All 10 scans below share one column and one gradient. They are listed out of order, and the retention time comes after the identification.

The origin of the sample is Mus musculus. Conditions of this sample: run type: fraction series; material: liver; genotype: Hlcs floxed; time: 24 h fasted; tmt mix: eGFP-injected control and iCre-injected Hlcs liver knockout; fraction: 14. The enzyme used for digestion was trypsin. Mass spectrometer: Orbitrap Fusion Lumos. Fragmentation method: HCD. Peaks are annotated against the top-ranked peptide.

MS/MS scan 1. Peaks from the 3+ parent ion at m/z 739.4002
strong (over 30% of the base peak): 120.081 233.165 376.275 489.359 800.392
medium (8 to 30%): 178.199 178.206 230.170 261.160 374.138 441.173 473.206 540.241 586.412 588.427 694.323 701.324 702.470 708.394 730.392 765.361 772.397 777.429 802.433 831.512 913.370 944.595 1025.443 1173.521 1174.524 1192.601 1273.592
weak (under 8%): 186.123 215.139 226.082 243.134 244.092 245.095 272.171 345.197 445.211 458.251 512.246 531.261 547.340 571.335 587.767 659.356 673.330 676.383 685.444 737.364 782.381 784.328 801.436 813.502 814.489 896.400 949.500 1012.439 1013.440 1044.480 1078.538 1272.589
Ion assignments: 120.081 [F immonium], 215.139 [internal IE-CO], 226.082 [internal EN-H2O], 230.170 [intact tag], 233.165 [a2], 243.134 [internal IE], 244.092 [internal EN], 245.095 [internal PM[+15.9949]], 261.160 [b2], 374.138 [internal PM[+15.9949]E], 376.275 [y1], 441.173 [internal SSEH], 473.206 [internal VPM[+15.9949]E], 489.359 [y2], 588.427 [y3], 673.330 [a6], 685.444 [y4-NH3], 701.324 [b6], 702.470 [y4], 772.397 [a7], 782.381 [b7-H2O], 800.392 [b7], 813.502 [y5-H2O], 814.489 [y5-NH3], 831.512 [y5], 944.595 [y6], 1044.480 [b9], 1173.521 [b10], 1174.524 [b10 isotope], 1272.589 [b11], 1273.592 [b11 isotope]
Rank 1: FISSEHVPM[+15.9949]EVIENVIK[+229.1629], 0.95
Elution time: 62.5 minutes

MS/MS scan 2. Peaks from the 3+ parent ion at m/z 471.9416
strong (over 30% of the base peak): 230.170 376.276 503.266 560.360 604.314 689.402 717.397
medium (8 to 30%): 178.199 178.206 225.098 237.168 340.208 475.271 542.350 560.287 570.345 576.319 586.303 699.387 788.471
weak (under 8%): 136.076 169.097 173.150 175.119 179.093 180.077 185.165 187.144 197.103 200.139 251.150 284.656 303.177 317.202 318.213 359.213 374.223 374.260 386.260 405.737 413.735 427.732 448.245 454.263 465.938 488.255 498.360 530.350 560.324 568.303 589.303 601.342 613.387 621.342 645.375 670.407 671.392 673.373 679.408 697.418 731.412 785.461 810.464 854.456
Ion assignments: 197.103 [internal HS-CO], 225.098 [internal HS], 230.170 [intact tag], 237.168 [y2++], 251.150 [internal LH], 317.202 [b1], 340.208 [y4-H2O++], 374.223 [b2], 376.276 [y1], 427.732 [b6++], 465.938 [precursor-H2O+++], 475.271 [a3], 503.266 [b3], 542.350 [y3-H2O], 560.360 [y3], 576.319 [a4], 586.303 [b4-H2O], 604.314 [b4], 679.408 [y4-H2O], 689.402 [a5], 697.418 [y4], 699.387 [b5-H2O], 717.397 [b5], 854.456 [b6]
Rank 1: [+229.1629]-SGETLHSPK[+229.1629], 0.99
Elution time: 28.0 minutes

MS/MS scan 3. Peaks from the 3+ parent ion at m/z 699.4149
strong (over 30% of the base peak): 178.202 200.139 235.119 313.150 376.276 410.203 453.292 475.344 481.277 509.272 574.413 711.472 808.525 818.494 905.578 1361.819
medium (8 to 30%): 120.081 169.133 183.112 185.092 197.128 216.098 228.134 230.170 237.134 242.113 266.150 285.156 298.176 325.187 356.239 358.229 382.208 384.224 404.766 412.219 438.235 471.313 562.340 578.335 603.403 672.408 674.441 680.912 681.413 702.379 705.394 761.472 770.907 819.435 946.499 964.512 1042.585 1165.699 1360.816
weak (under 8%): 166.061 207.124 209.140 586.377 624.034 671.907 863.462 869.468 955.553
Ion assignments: 169.133 [internal VP-CO], 185.092 [internal PS], 197.128 [internal VP], 200.139 [a2], 207.124 [internal PH-CO], 209.140 [internal HV-CO], 216.098 [internal SGA], 228.134 [b2], 230.170 [intact tag], 235.119 [internal PH], 237.134 [internal HV], 242.113 [internal PSG], 298.176 [internal PVT], 313.150 [internal PSGA], 325.187 [b3], 356.239 [y4++], 376.276 [y1], 404.766 [y5++], 410.203 [internal PPSGA], 412.219 [internal PSGAV], 453.292 [y6++], 475.344 [y2], 481.277 [a5], 509.272 [b5], 574.413 [y3], 671.907 [y11-H2O++], 672.408 [y11-H2O++ isotope], 680.912 [y11++], 681.413 [y11++ isotope], 711.472 [y4], 808.525 [y5], 905.578 [y6], 1360.816 [y11], 1361.819 [y11 isotope]
Rank 1: NLPPSGAVPVTGTPPHVVK[+229.1629], 0.90
Elution time: 49.9 minutes

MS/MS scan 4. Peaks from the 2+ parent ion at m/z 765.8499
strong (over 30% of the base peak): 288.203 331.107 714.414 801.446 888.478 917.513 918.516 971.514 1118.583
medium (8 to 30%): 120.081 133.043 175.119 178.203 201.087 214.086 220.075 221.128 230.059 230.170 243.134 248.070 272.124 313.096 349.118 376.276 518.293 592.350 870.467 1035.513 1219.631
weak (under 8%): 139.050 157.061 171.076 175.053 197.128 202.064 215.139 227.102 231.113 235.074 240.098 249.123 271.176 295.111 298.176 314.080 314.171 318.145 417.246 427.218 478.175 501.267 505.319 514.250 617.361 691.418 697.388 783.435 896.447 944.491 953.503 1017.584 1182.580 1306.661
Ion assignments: 120.081 [F immonium], 133.043 [a1], 175.119 [y1], 197.128 [internal PV], 215.139 [internal EL-CO], 220.075 [a2], 221.128 [internal TF-CO], 230.059 [b2-H2O], 231.113 [internal TF-H2O], 235.074 [internal M[+15.9949]S], 243.134 [internal EL], 248.070 [b2], 249.123 [internal TF], 271.176 [y2-NH3], 272.124 [internal SSP], 288.203 [y2], 295.111 [internal FM[+15.9949]], 298.176 [internal PVT], 331.107 [b3-H2O], 349.118 [b3], 417.246 [y3], 427.218 [internal PVTE], 478.175 [b4-H2O], 501.267 [y4-NH3], 518.293 [y4], 617.361 [y5], 697.388 [y6-NH3], 714.414 [y6], 783.435 [y7-H2O], 801.446 [y7], 870.467 [y8-H2O], 888.478 [y8], 971.514 [y9-CH4SO], 1035.513 [y9], 1118.583 [y10-CH4SO], 1182.580 [y10], 1219.631 [y11-CH4SO], 1306.661 [y12-CH4SO]
Rank 1: C[+57.0215]STFM[+15.9949]SSPVTELR, 0.99
Elution time: 44.1 minutes

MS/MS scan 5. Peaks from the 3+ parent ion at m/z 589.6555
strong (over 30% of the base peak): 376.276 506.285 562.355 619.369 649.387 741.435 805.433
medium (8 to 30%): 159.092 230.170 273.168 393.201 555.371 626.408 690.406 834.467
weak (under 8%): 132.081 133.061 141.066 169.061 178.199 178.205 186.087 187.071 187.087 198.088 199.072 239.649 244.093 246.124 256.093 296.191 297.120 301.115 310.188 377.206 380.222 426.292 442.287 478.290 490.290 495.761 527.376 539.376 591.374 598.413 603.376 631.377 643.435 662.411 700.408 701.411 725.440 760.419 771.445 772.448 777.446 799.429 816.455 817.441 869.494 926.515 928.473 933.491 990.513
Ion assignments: 159.092 [W immonium], 186.087 [internal QG], 187.071 [internal AD], 230.170 [intact tag], 244.093 [internal DQ], 273.168 [y2-NH3++], 301.115 [internal DQG], 376.276 [y1], 380.222 [y4-H2O++], 393.201 [b1], 478.290 [a2], 506.285 [b2], 562.355 [y2], 591.374 [a3], 619.369 [b3], 631.377 [y3-H2O], 649.387 [y3], 662.411 [a4], 690.406 [b4], 760.419 [y4-NH3], 777.446 [y4], 805.433 [b5], 816.455 [y5-H2O], 817.441 [y5-NH3], 834.467 [y5], 933.491 [b6], 990.513 [b7]
Rank 1: [+229.1629]-M[+31.9898]LLADQGQSWK[+229.1629], 0.90
Elution time: 61.4 minutes

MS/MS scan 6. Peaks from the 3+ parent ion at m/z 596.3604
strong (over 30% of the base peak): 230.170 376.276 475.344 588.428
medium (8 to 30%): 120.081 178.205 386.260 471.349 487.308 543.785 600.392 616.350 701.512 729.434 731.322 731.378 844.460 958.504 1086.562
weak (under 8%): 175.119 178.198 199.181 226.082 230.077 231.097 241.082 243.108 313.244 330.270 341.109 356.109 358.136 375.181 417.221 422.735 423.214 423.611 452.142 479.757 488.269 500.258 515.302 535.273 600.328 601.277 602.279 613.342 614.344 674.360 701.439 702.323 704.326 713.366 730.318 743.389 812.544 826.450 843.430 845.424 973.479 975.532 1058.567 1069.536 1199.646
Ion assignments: 230.077 [internal DN], 230.170 [intact tag], 243.108 [internal NQ], 358.136 [internal DNQ], 376.276 [y1], 422.735 [b5++], 471.349 [b2], 475.344 [y2], 479.757 [b6++], 487.308 [internal K[+229.1629]E], 535.273 [b7-NH3++], 543.785 [b7++], 588.428 [y3], 600.328 [b8++], 600.392 [b3], 616.350 [internal K[+229.1629]EE], 701.439 [a4], 701.512 [y4], 729.434 [b4], 731.378 [internal K[+229.1629]EED], 812.544 [y5-NH3], 826.450 [b5-H2O], 844.460 [b5], 958.504 [b6], 1058.567 [a7], 1069.536 [b7-NH3], 1086.562 [b7], 1199.646 [b8]
Rank 1: IK[+229.1629]EEDNQLIVK[+229.1629], 0.99
Elution time: 43.3 minutes

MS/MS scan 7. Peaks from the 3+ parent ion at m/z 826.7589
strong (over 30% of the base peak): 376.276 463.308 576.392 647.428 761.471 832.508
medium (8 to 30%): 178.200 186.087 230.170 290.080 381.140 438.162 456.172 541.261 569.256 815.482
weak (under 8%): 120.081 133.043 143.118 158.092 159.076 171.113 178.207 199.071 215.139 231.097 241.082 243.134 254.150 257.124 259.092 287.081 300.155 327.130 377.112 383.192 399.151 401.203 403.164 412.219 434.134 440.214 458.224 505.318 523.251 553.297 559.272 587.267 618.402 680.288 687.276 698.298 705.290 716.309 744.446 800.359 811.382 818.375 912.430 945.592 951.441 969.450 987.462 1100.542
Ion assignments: 133.043 [C(cam) immonium], 143.118 [internal GI-CO], 158.092 [internal AN-CO], 159.076 [internal GT], 171.113 [internal GI], 186.087 [internal AN], 215.139 [internal LT], 230.170 [intact tag], 231.097 [a2], 241.082 [b2-H2O], 243.134 [internal IE], 257.124 [internal ANA], 259.092 [b2], 290.080 [internal C[+57.0215]E], 300.155 [internal GIE], 376.276 [y1], 377.112 [internal SC[+57.0215]E], 399.151 [b4-H2O], 401.203 [internal TGIE], 403.164 [internal C[+57.0215]EI], 434.134 [internal GSC[+57.0215]E], 456.172 [b5-H2O], 463.308 [y2], 559.272 [a6], 569.256 [b6-H2O], 576.392 [y3], 587.267 [b6], 647.428 [y4], 698.298 [b7-H2O], 716.309 [b7], 744.446 [y5-NH3], 761.471 [y5], 811.382 [b8-H2O], 815.482 [y6-NH3], 832.508 [y6], 912.430 [b9-H2O], 945.592 [y7], 969.450 [b10-H2O], 987.462 [b10], 1100.542 [b11]
Rank 1: EEGTGIELTGIGSC[+57.0215]EIANALSK[+229.1629], 0.99
Elution time: 68.8 minutes

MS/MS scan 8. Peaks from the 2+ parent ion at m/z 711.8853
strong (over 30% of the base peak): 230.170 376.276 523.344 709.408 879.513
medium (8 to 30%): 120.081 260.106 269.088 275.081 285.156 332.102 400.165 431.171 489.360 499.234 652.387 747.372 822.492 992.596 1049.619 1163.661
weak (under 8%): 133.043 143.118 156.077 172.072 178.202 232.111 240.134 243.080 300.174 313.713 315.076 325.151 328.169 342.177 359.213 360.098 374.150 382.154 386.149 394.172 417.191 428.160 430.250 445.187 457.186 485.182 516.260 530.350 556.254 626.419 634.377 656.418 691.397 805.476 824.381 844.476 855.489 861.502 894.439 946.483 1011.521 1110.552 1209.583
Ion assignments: 120.081 [F immonium], 133.043 [C(cam) immonium], 172.072 [internal NG], 230.170 [intact tag], 232.111 [a2], 260.106 [b2], 275.081 [internal C[+57.0215]N], 285.156 [internal NGI], 332.102 [internal C[+57.0215]NG], 342.177 [internal NGIG], 374.150 [b3], 376.276 [y1], 431.171 [b4], 445.187 [internal C[+57.0215]NGI], 523.344 [y2], 634.377 [y3-H2O], 652.387 [y3], 691.397 [y4-H2O], 709.408 [y4], 822.492 [y5], 861.502 [y6-H2O], 879.513 [y6], 992.596 [y7], 1049.619 [y8], 1163.661 [y9]
Rank 1: VC[+57.0215]NGIGIGEFK[+229.1629], 0.99
Elution time: 55.7 minutes

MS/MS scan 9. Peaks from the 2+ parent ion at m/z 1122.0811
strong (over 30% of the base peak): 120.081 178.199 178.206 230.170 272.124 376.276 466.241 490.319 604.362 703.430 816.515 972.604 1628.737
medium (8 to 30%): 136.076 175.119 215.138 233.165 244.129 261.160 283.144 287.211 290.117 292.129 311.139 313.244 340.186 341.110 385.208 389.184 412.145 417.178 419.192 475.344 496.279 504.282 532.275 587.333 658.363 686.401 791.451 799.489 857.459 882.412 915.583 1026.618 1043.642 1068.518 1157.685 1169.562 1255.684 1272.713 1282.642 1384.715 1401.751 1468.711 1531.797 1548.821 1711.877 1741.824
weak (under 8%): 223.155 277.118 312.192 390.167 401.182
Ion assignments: 120.081 [F immonium], 136.076 [Y immonium], 230.170 [intact tag], 233.165 [internal FL-CO], 244.129 [a3], 261.160 [internal FL], 272.124 [b3], 277.118 [internal FE], 283.144 [internal YF-CO], 311.139 [internal YF], 376.276 [y1], 401.182 [b4-H2O], 419.192 [b4], 490.319 [y2], 504.282 [a5], 532.275 [b5], 587.333 [y3-NH3], 604.362 [y3], 686.401 [y4-NH3], 703.430 [y4], 799.489 [y5-NH3], 816.515 [y5], 915.583 [y6], 972.604 [y7], 1026.618 [y8-NH3], 1043.642 [y8], 1157.685 [y9], 1255.684 [y10-NH3], 1272.713 [y10], 1384.715 [y11-NH3], 1401.751 [y11], 1531.797 [y12-NH3], 1548.821 [y12], 1711.877 [y13]
Rank 1: DGVFLYFEDNAGVIVNNK[+229.1629], 0.99
Elution time: 77.7 minutes

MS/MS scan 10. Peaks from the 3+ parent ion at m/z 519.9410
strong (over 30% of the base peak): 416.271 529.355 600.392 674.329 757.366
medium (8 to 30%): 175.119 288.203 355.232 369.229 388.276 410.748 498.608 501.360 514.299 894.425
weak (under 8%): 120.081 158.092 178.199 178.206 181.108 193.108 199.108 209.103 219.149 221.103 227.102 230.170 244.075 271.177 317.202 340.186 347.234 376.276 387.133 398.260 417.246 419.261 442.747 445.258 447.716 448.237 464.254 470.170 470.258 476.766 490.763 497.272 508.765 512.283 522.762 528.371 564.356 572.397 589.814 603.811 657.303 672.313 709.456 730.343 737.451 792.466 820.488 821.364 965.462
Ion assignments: 158.092 [y1-NH3], 175.119 [y1], 181.108 [internal AH-CO], 199.108 [internal PE-CO], 209.103 [internal AH], 227.102 [internal PE], 230.170 [intact tag], 271.177 [y2-NH3], 288.203 [y2], 317.202 [b1], 340.186 [internal PEI], 369.229 [b5++], 387.133 [internal C[+57.0215]PE], 388.276 [a2], 398.260 [b2-H2O], 416.271 [b2], 417.246 [y3], 442.747 [b6++], 497.272 [y4-NH3], 498.608 [precursor-CH4SO+++], 501.360 [a3], 514.299 [y4], 522.762 [b7++], 529.355 [b3], 572.397 [a4], 600.392 [b4], 657.303 [y5-NH3], 674.329 [y5], 709.456 [a5], 737.451 [b5], 757.366 [y6-CH4SO], 820.488 [b6-CH4SO], 821.364 [y6], 894.425 [y7-CH4SO], 965.462 [y8-CH4SO]
Rank 1: [+229.1629]-SVIAHM[+15.9949]C[+57.0215]PEIR, 0.99
Elution time: 34.1 minutes